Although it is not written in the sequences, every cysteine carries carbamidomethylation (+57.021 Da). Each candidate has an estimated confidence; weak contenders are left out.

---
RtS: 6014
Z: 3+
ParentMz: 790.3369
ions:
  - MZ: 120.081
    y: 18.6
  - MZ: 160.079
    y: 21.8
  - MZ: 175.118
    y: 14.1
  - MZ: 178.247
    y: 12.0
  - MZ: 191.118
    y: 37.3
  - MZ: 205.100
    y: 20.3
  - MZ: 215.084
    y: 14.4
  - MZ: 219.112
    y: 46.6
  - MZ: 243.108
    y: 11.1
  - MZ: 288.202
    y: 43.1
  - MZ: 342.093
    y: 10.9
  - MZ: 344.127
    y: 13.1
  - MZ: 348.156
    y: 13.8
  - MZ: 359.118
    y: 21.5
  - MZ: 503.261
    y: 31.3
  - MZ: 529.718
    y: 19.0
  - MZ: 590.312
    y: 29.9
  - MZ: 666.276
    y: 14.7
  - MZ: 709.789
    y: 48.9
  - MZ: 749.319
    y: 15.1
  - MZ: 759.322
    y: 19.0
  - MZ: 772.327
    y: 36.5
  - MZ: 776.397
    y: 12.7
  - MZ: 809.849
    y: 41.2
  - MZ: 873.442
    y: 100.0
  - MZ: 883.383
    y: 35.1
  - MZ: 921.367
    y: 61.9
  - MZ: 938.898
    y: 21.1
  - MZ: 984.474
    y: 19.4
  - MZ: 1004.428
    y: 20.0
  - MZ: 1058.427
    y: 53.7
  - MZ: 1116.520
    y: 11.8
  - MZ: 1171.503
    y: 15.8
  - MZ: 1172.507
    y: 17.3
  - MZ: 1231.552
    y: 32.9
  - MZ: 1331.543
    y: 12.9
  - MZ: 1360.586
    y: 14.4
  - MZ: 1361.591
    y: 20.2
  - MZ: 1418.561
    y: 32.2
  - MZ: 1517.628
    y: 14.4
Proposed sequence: MTENQFTVSCLHGDMDQAER
How sure: high, 99%
Modified residues: only the fixed ones | Precursor mass error: +0.3 ppm | Matched intensity: 54% | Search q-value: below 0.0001 | Species: Caenorhabditis elegans | Order taken from the database: M1-E3, N4-Q5, G13-D14, M15-D16, Q17-E19
Matched peaks: 120.081 (Imm-F), 175.118 (y1), 205.100 (a2), 215.084 (b2-H2O), 243.108 (NQ internal), 344.127 (b3-H2O), 503.261 (y4), 529.718 (y9^2+), 666.276 (y11^2+), 709.789 (y12^2+), 749.319 (y6), 759.322 (y13^2+), 809.849 (y14^2+), 883.383 (y15^2+), 921.367 (y8), 938.898 (y16-NH3^2+), 1004.428 (y17^2+), 1058.427 (y9), 1171.503 (y10), 1172.507 (y10 M+1), 1331.543 (y11), 1418.561 (y12), 1517.628 (y13)

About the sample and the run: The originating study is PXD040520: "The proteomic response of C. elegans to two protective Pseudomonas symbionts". The sample derives from Caenorhabditis elegans. Proteolysis: trypsin. The mass spectrometer used was Orbitrap Fusion Lumos, with HCD as the fragmentation method.